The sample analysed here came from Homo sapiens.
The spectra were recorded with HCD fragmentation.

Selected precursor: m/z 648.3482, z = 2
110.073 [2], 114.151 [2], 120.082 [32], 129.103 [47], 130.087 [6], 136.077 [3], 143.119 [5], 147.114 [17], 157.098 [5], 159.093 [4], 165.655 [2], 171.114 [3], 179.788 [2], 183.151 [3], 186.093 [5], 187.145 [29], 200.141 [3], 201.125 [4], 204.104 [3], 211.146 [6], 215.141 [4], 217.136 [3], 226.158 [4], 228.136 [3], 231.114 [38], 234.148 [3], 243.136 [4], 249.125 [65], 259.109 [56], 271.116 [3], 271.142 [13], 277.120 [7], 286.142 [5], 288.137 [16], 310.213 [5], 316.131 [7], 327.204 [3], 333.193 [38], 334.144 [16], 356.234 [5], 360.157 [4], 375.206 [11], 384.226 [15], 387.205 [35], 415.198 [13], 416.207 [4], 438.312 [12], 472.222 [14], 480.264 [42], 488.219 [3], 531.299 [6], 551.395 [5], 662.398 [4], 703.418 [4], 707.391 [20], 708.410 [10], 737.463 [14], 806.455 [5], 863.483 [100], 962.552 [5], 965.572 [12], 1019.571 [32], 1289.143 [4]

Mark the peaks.
y1	147.114
y2	333.193
y3	480.264
y5	707.391
y6	806.455
y7	863.483
y8	962.552
y9	1019.571
b2	277.120
b3	334.144
y1-H2O	129.103
y1-NH3	130.087
b2-H2O	259.109
b3-H2O	316.131
b4-H2O	415.198
b5-H2O	472.222
a2	249.125
internal GV	157.098
internal NI-CO	200.141
internal NI	228.136
internal GVN	271.142
internal VNI	327.204
internal NIF	375.206
internal GVNI	384.226
Imm-F	120.082
Imm-W	159.093

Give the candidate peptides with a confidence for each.
EFGVGVNIFWK, probability 0.99

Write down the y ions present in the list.
y1, y2, y3, y5, y6, y7, y8 and y9.